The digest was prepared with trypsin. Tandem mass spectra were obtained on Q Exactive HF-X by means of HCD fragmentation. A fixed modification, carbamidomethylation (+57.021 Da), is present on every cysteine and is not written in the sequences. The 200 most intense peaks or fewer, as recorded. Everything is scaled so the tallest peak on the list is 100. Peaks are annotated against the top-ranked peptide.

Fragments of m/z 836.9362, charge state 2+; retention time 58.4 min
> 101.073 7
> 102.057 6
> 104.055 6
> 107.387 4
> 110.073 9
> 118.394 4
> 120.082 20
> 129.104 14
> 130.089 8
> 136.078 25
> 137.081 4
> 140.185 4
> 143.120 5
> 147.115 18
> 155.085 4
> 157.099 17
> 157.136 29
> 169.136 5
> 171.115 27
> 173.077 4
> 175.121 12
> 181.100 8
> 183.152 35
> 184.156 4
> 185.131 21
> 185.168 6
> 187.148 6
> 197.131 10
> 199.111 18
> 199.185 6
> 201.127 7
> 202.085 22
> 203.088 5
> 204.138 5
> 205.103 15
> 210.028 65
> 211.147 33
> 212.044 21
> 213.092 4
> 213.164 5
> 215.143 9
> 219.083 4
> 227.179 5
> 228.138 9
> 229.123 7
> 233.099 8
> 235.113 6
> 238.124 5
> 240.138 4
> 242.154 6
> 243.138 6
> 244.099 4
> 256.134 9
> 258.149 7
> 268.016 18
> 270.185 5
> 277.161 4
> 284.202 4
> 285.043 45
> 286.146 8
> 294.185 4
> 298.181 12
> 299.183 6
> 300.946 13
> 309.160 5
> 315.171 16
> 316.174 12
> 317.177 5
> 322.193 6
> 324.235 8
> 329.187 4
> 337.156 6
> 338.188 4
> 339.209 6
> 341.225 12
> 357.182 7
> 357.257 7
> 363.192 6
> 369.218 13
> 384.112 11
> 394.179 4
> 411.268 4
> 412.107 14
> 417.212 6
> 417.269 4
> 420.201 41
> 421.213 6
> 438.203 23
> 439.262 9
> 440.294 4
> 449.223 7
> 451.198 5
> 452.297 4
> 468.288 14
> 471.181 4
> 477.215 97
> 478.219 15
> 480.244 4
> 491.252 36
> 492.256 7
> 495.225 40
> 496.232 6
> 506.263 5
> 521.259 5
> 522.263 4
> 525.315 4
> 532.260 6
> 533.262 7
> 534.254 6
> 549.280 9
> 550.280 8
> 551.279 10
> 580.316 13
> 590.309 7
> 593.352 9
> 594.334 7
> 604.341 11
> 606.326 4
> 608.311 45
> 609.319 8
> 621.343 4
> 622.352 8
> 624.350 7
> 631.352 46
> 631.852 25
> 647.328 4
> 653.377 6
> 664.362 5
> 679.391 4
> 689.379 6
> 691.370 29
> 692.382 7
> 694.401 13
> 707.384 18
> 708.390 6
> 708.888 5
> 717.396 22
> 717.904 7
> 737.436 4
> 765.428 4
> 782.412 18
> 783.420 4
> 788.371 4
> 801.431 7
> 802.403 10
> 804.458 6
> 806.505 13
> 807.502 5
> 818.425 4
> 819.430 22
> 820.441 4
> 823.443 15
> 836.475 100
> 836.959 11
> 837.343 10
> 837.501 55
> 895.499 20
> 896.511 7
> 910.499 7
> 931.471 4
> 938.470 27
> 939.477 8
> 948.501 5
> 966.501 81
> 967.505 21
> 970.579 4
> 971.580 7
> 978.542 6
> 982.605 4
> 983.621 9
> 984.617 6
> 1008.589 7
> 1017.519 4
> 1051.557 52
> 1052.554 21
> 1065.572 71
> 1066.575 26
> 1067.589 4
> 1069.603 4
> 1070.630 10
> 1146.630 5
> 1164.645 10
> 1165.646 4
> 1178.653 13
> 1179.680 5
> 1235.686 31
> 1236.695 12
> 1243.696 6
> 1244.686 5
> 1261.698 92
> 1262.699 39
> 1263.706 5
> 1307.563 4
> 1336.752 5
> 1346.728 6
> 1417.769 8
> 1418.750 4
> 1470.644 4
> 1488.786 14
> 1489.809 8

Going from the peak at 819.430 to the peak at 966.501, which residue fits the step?
The separation is 147.071, consistent with phenylalanine (F) at residue mass 147.068.

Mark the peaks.
147.115 → y1+
363.192 → y3+
491.252 → y5+
604.341 → y6+
691.370 → y7+
819.430 → y8+
966.501 → y9+
1065.572 → y10+
1178.653 → y11+
1235.686 → y12+
717.396 → y14++
337.156 → b4+
438.203 → b5+
495.225 → b6+
608.311 → b7+
707.384 → b8+
129.104 → y1-H2O+
130.089 → y1-NH3+
258.149 → y2-H2O+
802.403 → y8-NH3+
477.215 → b6-H2O+
309.160 → a4+
580.316 → a7+
242.154 → internal-IAG
256.134 → internal-PTG
270.185 → internal-GLV
329.187 → internal-QSI
369.218 → internal-PTGL
468.288 → internal-PTGLV
101.073 → Q immonium
102.057 → E immonium
120.082 → F immonium
478.219 → b6-H2O+ iso1
492.256 → y5+ iso1
496.232 → b6+ iso1
609.319 → b7+ iso1
708.390 → b8+ iso1
717.904 → y14++ iso1
967.505 → y9+ iso1
1066.575 → y10+ iso1
1236.695 → y12+ iso1

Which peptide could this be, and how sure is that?
[Gln->pyro-Glu]-QGAPTGLVFQSIAGSEK
Confidence: 90%

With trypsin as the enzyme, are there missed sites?
There are none.

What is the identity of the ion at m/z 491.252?
The annotation at m/z 491.252 is y5+, which stands for the last 5 residues (AGSEK), charge 1+.

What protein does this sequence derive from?
Ethanolamine ammonia-lyase large subunit (eutB, A0AAW9JR96, Carnobacterium maltaromaticum), residues 237 to 253 (not unique: other genes encoding it, 1).

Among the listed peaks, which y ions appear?
y1, y3, y5, y6, y7, y8, y9, y10, y11, y12 and y14.